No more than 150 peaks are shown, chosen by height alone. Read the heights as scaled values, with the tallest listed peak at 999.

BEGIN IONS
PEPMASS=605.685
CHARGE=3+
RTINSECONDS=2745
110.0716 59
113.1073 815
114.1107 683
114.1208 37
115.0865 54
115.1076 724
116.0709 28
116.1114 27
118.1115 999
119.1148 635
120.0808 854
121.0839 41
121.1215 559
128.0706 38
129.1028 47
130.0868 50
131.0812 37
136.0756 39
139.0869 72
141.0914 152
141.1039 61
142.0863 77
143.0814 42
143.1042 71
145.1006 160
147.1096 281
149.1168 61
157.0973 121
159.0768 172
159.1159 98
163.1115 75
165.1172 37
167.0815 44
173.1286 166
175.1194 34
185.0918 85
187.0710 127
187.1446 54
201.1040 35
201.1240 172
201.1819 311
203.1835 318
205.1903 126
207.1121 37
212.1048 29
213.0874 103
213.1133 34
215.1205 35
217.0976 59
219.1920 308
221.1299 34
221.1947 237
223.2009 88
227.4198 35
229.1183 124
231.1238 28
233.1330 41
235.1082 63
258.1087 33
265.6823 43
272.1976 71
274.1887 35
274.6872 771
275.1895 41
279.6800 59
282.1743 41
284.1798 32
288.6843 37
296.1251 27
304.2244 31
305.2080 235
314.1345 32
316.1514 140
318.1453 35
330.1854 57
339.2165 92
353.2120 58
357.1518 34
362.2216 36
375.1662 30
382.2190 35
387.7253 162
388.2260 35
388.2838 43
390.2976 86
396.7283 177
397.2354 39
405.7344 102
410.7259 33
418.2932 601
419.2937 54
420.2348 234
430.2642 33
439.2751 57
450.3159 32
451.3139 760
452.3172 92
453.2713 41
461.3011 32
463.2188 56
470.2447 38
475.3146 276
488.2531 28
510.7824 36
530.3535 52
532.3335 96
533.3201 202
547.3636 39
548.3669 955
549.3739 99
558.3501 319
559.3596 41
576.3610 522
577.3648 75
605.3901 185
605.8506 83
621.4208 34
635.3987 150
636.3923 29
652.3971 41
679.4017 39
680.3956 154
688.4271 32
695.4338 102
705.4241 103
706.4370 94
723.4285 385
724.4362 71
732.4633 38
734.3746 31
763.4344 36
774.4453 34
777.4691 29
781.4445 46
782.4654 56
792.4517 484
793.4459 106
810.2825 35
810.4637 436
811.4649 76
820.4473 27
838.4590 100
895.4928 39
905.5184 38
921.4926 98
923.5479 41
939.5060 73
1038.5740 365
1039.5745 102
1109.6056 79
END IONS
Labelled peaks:
mz,ion
451.31,y1
548.37,y2
274.69,y2^2+
635.40,y3
706.44,y4
777.47,y5
418.29,b1
475.31,b2
576.36,b3
723.43,b4
810.46,b5
923.55,b6
1038.57,b7
1109.61,b8
530.35,y2-H2O
688.43,y4-H2O
558.35,b3-H2O
705.42,b4-H2O
792.45,b5-H2O
390.30,a1
695.43,a4
782.47,a5
115.09,AA-CO internal
131.08,GT-CO internal
143.08,AA internal
157.10,SP-CO internal
159.08,GT internal
167.08,SP-H2O internal
173.13,SL-CO internal
185.09,SP internal
187.07,DA internal
201.12,SL internal
207.11,FS-CO internal
217.10,FS-H2O internal
229.12,LD internal
235.11,FS internal
258.11,DAA internal
463.22,FSLD internal
305.21,intact tag
113.11,reporter
114.11,reporter
114.12,reporter
115.11,reporter
116.11,reporter
118.11,reporter
119.11,reporter
121.12,reporter
275.19,y2^2+ isotope
419.29,b1 isotope
452.32,y1 isotope
549.37,y2 isotope
577.36,b3 isotope
724.44,b4 isotope
811.46,b5 isotope
1039.57,b7 isotope
Match: [iTRAQ8plex]-LGTFSLDAASPK[iTRAQ8plex] - 99%
Mods: an iTRAQ 8-plex tag on the N-terminus and an iTRAQ 8-plex tag on K12; Elemental formula: C68[13C]14H135N19[15N]2O24; Calculated mass: 1814.0399 Da; Order taken from the database: none

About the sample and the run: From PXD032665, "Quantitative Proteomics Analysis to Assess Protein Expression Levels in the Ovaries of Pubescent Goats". The sample was sourced from Capra hircus. Conditions of this sample: strain: Anhui white goat; material: ovary; itraq mix: prepubertal and pubertal ovaries. Enzymatic digestion was performed using trypsin. The instrument used was Q Exactive HF.